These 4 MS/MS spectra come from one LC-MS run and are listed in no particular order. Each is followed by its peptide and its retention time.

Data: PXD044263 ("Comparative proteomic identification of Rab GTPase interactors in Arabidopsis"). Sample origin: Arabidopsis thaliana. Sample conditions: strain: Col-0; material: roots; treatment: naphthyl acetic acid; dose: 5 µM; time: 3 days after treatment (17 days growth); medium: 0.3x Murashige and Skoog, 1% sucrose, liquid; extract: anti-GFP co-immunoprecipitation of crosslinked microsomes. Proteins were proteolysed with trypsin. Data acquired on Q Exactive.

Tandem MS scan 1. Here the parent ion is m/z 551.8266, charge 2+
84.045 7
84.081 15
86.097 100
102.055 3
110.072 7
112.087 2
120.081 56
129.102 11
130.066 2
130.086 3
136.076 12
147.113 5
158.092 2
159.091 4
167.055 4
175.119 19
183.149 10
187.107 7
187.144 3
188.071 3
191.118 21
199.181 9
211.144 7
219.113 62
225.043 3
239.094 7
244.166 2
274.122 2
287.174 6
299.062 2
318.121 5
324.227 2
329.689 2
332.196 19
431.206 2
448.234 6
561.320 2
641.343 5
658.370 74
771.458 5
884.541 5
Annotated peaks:
175.119	y1
448.234	y3
561.320	y4
658.370	y5
329.689	y5^2
771.458	y6
884.541	y7
219.113	b2
332.196	b3
158.092	y1-NH3
318.121	y2-NH3
431.206	y3-NH3
641.343	y5-NH3
191.118	a2
183.149	int. IP-CO
211.144	int. IP
274.122	int. LC(+57.02)
324.227	int. LIP
86.097	immonium L/I
112.087	immonium R-NH3
120.081	immonium F
Possible sequences: {"FALIPILC(+57.02)R": "99%"}
Retention time: 74.5 min

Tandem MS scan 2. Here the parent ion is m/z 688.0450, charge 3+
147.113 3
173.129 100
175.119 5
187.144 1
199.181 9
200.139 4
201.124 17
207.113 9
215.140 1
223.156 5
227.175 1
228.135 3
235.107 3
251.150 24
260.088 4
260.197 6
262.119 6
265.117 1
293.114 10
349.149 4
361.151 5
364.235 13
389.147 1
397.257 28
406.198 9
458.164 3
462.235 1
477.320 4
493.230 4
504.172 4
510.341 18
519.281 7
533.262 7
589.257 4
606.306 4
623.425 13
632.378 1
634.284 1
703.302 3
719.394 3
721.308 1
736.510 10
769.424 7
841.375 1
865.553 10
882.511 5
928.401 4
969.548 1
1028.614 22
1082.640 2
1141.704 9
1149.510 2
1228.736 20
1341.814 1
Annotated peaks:
147.113	y1
260.197	y2
397.257	y3
510.341	y4
623.425	y5
736.510	y6
865.553	y7
1028.614	y8
1141.704	y9
1228.736	y10
1341.814	y11
201.124	b2
589.257	b6-H2O
703.302	b7-H2O
173.129	a2
199.181	int. II-CO
200.139	int. NL-CO
207.113	int. SF-CO
223.156	int. LH-CO
227.175	int. II
228.135	int. NL
235.107	int. SF
251.150	int. LH
260.088	int. GDS
262.119	int. FN
265.117	int. YE-CO
293.114	int. YE
349.149	int. SFN
364.235	int. ILH
406.198	int. IYE
462.235	int. SFNL
477.320	int. IILH
493.230	int. SIYE
519.281	int. IYEI
Possible sequences: {"TVGDSFNLSIYEIILHLK": "99%"}
Retention time: 96.3 min

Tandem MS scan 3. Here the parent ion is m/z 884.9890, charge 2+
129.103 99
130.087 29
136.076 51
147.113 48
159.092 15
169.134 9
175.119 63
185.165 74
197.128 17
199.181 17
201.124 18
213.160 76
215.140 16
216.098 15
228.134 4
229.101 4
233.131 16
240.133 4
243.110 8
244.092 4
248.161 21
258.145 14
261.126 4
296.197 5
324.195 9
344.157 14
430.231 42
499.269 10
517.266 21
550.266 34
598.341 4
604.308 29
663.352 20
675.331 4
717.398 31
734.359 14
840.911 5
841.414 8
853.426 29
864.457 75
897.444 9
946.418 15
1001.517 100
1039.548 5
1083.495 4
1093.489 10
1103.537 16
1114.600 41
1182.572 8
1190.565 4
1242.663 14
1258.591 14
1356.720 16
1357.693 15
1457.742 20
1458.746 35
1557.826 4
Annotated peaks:
175.119	y1
517.266	y4
604.308	y5
717.398	y6
864.457	y7
1001.517	y8
1114.600	y9
1242.663	y10
1356.720	y11
1457.742	y12
213.160	b2
499.269	y4-H2O
185.165	a2
201.124	int. VT
216.098	int. TN
228.134	int. QV
243.110	int. NQ
344.157	int. TNQ
1458.746	y12 isotope
Possible sequences: {"VLVTNQLHFLSQVDR": "99%"}
Retention time: 61.0 min

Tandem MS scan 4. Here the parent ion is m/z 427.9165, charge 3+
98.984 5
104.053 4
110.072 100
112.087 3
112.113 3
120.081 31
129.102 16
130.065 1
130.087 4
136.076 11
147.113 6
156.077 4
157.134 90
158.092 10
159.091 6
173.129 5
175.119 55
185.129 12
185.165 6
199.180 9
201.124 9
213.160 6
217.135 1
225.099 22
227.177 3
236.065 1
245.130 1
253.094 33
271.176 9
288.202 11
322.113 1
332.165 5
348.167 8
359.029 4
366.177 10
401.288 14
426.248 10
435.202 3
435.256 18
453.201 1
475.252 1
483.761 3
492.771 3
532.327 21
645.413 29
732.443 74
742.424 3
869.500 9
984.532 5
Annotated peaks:
175.119	y1
288.202	y2
401.288	y3
532.327	y4
645.413	y5
732.443	y6
869.500	y7
435.256	y7^2
984.532	y8
492.771	y8^2
185.129	b2
158.092	y1-NH3
271.176	y2-NH3
426.248	y7-H2O^2
483.761	y8-H2O^2
157.134	a2
173.129	int. SL-CO
199.180	int. LL-CO
201.124	int. SL
217.135	int. LM-CO
225.099	int. HS
227.177	int. LL
245.130	int. LM
253.094	int. DH
332.165	int. SLM
366.177	int. LDH
104.053	immonium M
110.072	immonium H
112.087	immonium R-NH3
Possible sequences: {"ALLDHSLMLLR": "99%"}
Retention time: 64.2 min